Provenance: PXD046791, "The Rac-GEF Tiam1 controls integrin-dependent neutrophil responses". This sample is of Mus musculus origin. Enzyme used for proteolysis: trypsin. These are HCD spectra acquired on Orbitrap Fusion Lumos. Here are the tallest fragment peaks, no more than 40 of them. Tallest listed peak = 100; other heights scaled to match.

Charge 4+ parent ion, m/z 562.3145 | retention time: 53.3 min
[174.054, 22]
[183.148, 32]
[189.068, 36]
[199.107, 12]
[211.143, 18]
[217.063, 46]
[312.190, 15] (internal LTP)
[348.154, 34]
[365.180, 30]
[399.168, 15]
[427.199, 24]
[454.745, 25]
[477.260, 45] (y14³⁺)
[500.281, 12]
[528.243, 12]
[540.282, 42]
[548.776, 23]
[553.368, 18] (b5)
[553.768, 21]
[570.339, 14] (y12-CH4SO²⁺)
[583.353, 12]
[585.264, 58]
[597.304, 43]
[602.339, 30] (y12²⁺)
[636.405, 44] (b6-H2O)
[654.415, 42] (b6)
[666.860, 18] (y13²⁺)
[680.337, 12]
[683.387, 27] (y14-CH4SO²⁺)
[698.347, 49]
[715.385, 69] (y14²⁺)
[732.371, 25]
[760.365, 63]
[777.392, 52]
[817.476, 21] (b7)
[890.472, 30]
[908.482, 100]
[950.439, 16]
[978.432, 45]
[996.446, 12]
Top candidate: KLTPITYPQ[Deamidated]GLAM[Oxidation]AKEIGAVK (prob. 85%); else none of these (prob. 15%)
Modified residues: deamidation on Q9 and oxidation on M13; Molecular formula: C102H172N24O30S; Theoretical neutral mass: 2245.2392 Da; Cleavages seen: 5 of 20; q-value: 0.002; Protein match: Ras-related C3 botulinum toxin substrate 1 (Rac1, P63001); Location: 133-153; Residues whose order the peaks leave open: K1-I5, G10-K21